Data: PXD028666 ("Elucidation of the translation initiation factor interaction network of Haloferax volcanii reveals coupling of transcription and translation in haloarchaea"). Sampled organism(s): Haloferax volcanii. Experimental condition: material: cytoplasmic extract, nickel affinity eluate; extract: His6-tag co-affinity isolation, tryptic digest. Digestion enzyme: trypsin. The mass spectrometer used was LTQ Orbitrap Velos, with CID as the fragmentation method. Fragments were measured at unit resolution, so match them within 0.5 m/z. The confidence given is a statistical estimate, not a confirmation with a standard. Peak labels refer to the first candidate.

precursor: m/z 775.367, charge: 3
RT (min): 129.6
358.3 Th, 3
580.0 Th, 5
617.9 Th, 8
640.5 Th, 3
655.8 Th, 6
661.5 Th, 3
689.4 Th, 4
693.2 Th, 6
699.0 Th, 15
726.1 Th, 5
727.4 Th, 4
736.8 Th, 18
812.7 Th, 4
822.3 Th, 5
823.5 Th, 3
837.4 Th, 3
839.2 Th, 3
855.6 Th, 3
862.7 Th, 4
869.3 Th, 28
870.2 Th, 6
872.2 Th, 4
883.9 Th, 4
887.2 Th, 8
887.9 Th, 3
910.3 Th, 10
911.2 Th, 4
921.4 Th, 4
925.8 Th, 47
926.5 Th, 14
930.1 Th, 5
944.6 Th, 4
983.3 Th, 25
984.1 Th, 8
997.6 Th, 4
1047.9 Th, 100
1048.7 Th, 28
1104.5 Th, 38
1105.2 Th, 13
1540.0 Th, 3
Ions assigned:
mz,ion
640.5,b11(2+)
699.0,b19(3+)
736.8,b20(3+) or y20(3+)
855.6,y8-H2O
869.3,b16(2+)
925.8,b17(2+)
983.3,b18(2+)
1047.9,b19(2+)
1104.5,b20(2+)
1105.2,y20(2+)
Potential peptides:
1) DYADRHGFAFVDGDGLIDELV | very strong
Monoisotopic mass: 2323.0757 Da
Taxon: Haloferax volcanii